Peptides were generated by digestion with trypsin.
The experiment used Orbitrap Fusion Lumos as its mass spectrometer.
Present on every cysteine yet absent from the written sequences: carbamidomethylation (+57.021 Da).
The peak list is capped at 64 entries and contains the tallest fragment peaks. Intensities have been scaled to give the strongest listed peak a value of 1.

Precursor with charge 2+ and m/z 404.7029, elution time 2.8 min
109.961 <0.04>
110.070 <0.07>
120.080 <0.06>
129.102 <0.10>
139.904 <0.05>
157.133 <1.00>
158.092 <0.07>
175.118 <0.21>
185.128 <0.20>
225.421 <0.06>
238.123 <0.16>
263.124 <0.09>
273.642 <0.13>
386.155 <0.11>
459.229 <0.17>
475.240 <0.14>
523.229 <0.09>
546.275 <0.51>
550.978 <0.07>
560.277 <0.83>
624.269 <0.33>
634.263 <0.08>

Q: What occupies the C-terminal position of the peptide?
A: The residue is arginine (R).

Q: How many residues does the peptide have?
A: Peptide length = 7 residues.

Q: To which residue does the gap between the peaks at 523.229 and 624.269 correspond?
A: gap=101.040; residue=threonine (T); residue mass=101.048

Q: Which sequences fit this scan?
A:
1. ALTNM[+15.9949]SR	fairly high

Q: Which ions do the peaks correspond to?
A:
m/z 157.133: a2
m/z 560.277: y5-64
m/z 624.269: y5
m/z 175.118: y1
m/z 185.128: b2
m/z 459.229: y4-64
m/z 523.229: y4
m/z 158.092: y1-17

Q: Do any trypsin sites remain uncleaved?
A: Zero.

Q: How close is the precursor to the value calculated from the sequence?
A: The theoretical value, m/z 404.7027, yields a relative error of +0.4 ppm.

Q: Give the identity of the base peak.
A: For m/z 157.133, the assignment is a2: the first 2 residues (AL), charge 1+, minus CO.

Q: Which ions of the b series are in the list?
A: b2.